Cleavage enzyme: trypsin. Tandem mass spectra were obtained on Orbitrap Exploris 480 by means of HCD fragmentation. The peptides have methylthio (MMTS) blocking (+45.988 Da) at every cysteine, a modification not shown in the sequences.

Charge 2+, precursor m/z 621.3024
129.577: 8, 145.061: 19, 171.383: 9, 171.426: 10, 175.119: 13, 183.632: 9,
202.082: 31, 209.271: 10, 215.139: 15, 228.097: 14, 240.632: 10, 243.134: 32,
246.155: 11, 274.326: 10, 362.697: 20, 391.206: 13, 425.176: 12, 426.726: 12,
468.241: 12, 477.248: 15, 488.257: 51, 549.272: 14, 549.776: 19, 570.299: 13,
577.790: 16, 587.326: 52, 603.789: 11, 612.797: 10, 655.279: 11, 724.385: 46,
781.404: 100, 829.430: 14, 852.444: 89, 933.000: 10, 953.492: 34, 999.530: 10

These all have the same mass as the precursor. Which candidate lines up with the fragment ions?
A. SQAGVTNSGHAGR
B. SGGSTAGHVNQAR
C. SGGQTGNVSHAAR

Option: B; peptide: SGGSTAGHVNQAR. Matched ions (b and y): 2 for A, 17 for B and 6 for C.

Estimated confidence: 99%
Matched peaks:
  175.12 y1
  246.16 y2
  488.26 y4
  587.33 y5
  724.39 y6
  362.70 y6(2+)
  781.40 y7
  391.21 y7(2+)
  852.44 y8
  426.73 y8(2+)
  953.49 y9
  477.25 y9(2+)
  549.27 y11(2+)
  577.79 y12(2+)
  145.06 b2
  202.08 b3
  655.28 b8
  570.30 y5-NH3
  468.24 y9-H2O(2+)
  549.78 y11(2+) isotope